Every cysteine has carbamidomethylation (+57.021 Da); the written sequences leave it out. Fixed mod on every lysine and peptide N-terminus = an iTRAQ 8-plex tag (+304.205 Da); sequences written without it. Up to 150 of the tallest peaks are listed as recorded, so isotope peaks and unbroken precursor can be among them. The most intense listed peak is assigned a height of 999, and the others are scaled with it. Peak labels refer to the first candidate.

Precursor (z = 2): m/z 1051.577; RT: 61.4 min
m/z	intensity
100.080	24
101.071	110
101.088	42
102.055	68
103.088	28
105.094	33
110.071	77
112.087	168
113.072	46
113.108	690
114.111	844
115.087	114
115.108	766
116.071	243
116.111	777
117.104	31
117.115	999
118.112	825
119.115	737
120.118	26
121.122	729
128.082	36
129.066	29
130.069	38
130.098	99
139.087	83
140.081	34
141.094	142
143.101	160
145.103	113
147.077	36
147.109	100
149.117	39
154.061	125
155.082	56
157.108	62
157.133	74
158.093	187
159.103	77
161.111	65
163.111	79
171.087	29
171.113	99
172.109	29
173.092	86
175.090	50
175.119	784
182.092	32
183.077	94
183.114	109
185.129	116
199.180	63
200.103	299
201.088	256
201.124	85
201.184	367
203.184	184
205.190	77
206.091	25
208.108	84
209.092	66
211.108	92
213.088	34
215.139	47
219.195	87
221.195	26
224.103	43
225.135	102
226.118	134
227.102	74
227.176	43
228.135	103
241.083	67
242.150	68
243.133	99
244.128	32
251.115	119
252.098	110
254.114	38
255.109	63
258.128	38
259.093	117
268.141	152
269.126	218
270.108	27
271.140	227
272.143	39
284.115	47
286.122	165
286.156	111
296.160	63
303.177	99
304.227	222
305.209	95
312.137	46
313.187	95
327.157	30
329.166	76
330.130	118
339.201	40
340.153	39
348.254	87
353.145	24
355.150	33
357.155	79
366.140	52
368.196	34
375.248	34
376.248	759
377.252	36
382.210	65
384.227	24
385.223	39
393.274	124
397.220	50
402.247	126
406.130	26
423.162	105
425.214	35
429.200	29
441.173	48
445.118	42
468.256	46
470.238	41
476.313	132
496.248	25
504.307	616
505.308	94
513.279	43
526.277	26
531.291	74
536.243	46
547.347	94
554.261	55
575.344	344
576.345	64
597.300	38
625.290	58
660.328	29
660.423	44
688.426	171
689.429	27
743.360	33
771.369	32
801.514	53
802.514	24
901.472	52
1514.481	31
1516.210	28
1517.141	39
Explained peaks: tag reporter = 117.115; tag reporter = 114.111; tag reporter = 118.112; y(1) = 175.119; tag reporter = 116.111; tag reporter = 115.108; b(1) = 376.248; tag reporter = 119.115; tag reporter = 121.122; tag reporter = 113.108; b(2) = 504.307; b(3) = 575.344; y(1)-NH3 = 158.093; b(4) = 688.426; imm R-NH3 = 112.087; a(2) = 476.313; y(3) = 402.247; AEE internal = 330.130; y(2)-NH3 = 286.156; imm Q = 101.071; y(2) = 303.177; whole tag = 305.209; QAL internal = 313.187; a(3) = 547.347; b(2) 13C = 505.308; a(1) = 348.254; y(4) = 531.291; imm E = 102.055; GLA internal = 242.150; b(3) 13C = 576.345; y(1)-H2O = 157.108; b(5) = 801.514; y(8) = 901.472; y(4)-H2O = 513.279; y(3)-NH3 = 385.223; b(1) 13C = 377.252; tag reporter = 117.104; AEEV internal = 429.200; y(5) = 660.328; b(4) 13C = 689.429; tag reporter = 120.118; b(5) 13C = 802.514
Peptide call: AQALLERDGLAEEVQR, probability 99%
Monoisotopic mass: 2101.1434 Da; Share of listed intensity explained: 58%; Cleavages seen: 11 of 15; Precursor neutral mass: 2101.139 Da

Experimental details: The specimen is from Rattus rattus. Protease used: trypsin. For these measurements the instrument was LTQ Orbitrap Velos and fragmentation was done by HCD.